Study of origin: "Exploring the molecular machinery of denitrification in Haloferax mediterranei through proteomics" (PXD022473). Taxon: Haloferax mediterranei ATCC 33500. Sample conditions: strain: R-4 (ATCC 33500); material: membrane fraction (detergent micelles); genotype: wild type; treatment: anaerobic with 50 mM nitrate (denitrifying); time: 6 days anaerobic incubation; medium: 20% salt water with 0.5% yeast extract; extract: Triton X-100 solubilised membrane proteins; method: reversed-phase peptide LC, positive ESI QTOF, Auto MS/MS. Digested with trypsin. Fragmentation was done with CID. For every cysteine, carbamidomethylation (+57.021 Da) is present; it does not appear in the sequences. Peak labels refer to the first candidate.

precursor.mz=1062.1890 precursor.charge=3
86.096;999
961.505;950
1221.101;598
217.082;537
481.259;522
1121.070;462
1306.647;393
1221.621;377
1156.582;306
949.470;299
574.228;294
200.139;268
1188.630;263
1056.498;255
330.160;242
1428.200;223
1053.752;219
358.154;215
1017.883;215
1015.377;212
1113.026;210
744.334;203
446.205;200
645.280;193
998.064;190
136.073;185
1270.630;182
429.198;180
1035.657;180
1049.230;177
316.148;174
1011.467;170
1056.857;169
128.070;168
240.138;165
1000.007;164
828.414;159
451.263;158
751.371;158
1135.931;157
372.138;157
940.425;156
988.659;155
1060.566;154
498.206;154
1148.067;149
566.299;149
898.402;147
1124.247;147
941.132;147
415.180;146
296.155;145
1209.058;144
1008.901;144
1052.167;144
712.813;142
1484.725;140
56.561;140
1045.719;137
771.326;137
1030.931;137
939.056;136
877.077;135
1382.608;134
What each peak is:
451.263,y3
751.371,y7
961.505,y9
481.259,y9++
1060.566,y10
1188.630,y11
949.470,y18++
1000.007,y19++
1121.070,y21++
1156.582,y22++
1221.101,y23++
1270.630,y24++
1428.200,y27++
1484.725,y28++
217.082,b2
330.160,b3
574.228,b5
645.280,b6
744.334,b7
1148.067,y22-NH3++
1056.498,precursor-NH3+++
415.180,int(DEAV)
429.198,int(IDEA)
86.096,L/I immonium
136.073,Y immonium
Top candidate: SEIDEAVEAIETLETGSTVQVPLGGDAYLR + a sodium ion in place of a proton (+21.982 Da) (site open)
Probability: 0.40